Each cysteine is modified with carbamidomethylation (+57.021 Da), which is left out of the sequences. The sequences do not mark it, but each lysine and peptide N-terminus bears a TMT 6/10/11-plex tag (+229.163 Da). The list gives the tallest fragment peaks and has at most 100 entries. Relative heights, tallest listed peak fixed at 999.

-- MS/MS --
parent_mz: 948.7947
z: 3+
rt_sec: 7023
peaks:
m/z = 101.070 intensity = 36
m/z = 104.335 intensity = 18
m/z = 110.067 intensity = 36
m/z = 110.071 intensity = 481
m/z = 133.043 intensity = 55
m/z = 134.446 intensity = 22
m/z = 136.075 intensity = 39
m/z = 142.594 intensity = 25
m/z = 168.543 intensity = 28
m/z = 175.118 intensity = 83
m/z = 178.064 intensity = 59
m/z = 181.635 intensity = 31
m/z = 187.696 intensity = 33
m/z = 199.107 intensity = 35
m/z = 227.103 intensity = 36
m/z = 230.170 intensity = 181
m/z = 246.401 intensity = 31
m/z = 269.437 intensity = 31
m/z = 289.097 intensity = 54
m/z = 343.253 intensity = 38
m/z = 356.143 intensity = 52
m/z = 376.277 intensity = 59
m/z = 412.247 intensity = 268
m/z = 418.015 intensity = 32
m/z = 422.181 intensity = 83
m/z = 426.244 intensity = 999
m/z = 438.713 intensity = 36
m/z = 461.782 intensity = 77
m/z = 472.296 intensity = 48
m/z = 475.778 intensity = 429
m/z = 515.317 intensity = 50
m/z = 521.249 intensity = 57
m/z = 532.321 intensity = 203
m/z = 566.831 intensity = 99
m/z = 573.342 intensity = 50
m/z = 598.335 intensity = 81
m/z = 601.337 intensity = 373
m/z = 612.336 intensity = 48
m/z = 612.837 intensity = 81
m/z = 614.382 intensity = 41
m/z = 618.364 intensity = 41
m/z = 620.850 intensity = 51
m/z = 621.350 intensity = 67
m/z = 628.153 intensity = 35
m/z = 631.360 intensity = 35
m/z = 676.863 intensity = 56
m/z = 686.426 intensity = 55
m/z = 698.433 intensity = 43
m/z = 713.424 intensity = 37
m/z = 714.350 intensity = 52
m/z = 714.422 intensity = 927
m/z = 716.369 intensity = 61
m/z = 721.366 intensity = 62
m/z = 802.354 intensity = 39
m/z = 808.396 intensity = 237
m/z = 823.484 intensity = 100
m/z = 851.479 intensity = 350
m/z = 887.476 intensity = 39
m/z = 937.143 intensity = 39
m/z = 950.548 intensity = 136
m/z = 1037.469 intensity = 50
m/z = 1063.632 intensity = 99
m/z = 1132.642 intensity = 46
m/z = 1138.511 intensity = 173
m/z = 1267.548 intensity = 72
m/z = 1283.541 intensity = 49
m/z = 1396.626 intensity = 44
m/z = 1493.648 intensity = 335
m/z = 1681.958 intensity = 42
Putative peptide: LEELHVLCQPEETNDSSLVCSR - confident
Monoisotopic mass: 2843.3632 Da; Precursor error: -0.3 ppm; Bonds covered: 17 of 21; Protein match: EGF domain-specific O-linked N-acetylglucosamine transferase (EOGT, A0ABI7W5S2); Organism: Felis catus; Measured neutral mass: 2843.362 Da
Interpreted peaks: 101.070 immonium Q, 110.071 immonium H, 133.043 immonium C(cam), 175.118 y1, 199.107 int(PE-CO), 227.103 int(PE), 230.170 intact tag, 289.097 int(CQ), 343.253 b1, 356.143 int(PEE), 422.181 y3, 426.244 b5²⁺, 472.296 b2, 475.778 b6²⁺, 521.249 y4, 532.321 b7²⁺, 573.342 a3, 601.337 b3, 612.336 b8²⁺, 686.426 a4, 714.422 b4, 721.366 y6, 802.354 y14-H2O²⁺, 808.396 y7, 823.484 a5, 851.479 b5, 950.548 b6, 1037.469 y9, 1063.632 b7, 1138.511 y10, 1267.548 y11, 1493.648 y13

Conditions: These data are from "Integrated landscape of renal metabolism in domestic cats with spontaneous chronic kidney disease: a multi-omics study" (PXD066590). In terms of species, the sample is from Felis catus. Recorded for this sample: material: kidney cortex. The enzyme used for digestion was trypsin. What were the spectra measured on? Orbitrap Fusion Lumos.